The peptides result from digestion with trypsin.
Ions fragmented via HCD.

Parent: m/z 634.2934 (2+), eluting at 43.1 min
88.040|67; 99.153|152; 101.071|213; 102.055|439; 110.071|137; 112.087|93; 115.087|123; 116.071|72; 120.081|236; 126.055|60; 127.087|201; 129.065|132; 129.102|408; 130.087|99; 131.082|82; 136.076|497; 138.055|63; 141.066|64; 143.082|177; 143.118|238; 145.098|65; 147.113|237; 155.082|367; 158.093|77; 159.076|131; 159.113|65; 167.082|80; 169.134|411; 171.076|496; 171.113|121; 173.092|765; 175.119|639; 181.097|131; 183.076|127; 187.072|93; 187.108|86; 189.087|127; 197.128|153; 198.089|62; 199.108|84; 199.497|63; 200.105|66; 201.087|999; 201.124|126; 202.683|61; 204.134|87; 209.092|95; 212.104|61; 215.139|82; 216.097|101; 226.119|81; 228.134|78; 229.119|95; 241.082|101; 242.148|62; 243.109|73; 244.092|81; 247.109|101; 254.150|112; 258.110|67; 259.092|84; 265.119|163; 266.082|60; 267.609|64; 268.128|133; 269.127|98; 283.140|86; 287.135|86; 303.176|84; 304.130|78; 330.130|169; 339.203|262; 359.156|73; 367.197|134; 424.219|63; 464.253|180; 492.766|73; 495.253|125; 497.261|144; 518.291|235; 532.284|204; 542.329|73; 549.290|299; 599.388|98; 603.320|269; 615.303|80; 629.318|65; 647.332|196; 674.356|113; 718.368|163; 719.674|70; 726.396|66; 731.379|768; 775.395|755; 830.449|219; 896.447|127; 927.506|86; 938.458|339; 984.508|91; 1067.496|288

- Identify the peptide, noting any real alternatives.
  * AEEYGAETLER, probability 99%

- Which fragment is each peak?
  102.055 -> imm E | 112.087 -> imm R-NH3 | 136.076 -> imm Y | 158.093 -> y1-NH3 | 173.092 -> a2 | 175.119 -> y1 | 183.076 -> b2-H2O | 201.087 -> b2 | 258.110 -> internal GAE | 287.135 -> y2-NH3 | 330.130 -> b3 | 359.156 -> internal GAET | 518.291 -> y4 | 629.318 -> y5-H2O | 647.332 -> y5 | 718.368 -> y6 | 775.395 -> y7 | 938.458 -> y8 | 1067.496 -> y9

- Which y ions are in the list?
  y1, y4, y5, y6, y7, y8 and y9.

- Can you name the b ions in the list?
  b2 and b3.

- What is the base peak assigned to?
  The m/z 201.087 peak is b2, meaning the first 2 residues (AE), charge 1+.

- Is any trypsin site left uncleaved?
  There are none.